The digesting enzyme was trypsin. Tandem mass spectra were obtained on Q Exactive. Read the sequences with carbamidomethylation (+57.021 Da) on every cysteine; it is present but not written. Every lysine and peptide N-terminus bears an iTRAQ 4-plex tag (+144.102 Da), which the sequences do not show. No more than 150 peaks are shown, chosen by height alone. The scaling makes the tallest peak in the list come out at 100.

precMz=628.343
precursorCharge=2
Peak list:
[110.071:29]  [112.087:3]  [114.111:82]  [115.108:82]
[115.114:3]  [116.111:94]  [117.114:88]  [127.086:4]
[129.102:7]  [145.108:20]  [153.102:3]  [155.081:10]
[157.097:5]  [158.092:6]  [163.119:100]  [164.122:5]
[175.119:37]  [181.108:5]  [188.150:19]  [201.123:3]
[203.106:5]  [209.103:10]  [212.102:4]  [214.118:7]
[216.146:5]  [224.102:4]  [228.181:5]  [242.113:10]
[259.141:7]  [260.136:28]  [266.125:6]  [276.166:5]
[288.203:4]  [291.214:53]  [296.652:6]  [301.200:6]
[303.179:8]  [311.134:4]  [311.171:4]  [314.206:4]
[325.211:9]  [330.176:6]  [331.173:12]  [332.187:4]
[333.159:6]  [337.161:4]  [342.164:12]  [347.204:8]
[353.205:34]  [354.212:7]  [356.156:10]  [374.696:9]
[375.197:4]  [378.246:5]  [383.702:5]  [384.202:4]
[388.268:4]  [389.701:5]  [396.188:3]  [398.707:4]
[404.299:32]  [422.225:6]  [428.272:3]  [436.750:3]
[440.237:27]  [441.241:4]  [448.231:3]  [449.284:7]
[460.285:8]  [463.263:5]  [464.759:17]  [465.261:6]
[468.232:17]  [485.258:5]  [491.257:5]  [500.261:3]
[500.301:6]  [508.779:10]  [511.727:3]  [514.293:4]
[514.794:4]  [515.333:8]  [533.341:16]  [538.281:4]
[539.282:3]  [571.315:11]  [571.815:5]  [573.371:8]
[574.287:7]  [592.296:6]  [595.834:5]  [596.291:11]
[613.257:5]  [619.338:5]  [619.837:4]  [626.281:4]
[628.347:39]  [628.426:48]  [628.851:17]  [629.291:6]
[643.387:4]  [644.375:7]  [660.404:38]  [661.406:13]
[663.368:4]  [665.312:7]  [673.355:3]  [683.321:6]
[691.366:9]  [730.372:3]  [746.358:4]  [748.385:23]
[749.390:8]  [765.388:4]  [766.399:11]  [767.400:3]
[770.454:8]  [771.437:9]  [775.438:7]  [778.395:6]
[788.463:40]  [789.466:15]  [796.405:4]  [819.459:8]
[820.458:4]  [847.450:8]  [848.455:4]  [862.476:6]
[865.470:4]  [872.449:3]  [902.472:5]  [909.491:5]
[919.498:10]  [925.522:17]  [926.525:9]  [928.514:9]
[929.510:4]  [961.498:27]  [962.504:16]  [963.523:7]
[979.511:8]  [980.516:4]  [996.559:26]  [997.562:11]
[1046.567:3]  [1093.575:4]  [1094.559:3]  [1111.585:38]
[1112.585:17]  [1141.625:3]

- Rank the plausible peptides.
  - DAHQSLLATR - 0.90

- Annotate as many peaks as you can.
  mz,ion
116.111,reporter
117.114,reporter
115.108,reporter
114.111,reporter
788.463,y_7
628.347,p++
660.404,y_6
175.119,y_1
110.071,imm(H)
260.136,b_1
440.237,a_3
996.559,y_9
145.108,intact tag
925.522,y_8
628.851,p++ isotope
468.232,b_3
789.466,y_7 isotope
661.406,y_6 isotope
342.164,b_5++
331.173,b_2
596.291,b_4
997.562,y_9 isotope
771.437,y_7-NH3
926.525,y_8 isotope
460.285,y_4
770.454,y_7-H2O
303.179,a_2
347.204,y_3
573.371,y_5
665.312,b_5-H2O
259.141,y_2-NH3
683.321,b_5
333.159,b_5-H2O++
330.176,y_3-NH3
158.092,y_1-NH3
778.395,b_6-H2O
909.491,b_7
463.263,y_8++
389.701,b_6-H2O++
276.166,y_2
619.338,p-H2O++
337.161,internal AHQ
619.837,p-H2O++ isotope
314.206,internal SLL
441.241,a_3 isotope
398.707,b_6++
796.405,b_6
112.087,imm(R-NH3)
115.114,reporter

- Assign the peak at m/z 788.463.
  It is y_7 at m/z 788.463: the last 7 residues (QSLLATR), charge 1+.

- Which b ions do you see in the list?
  b1, b2, b3, b4, b5, b6 and b7.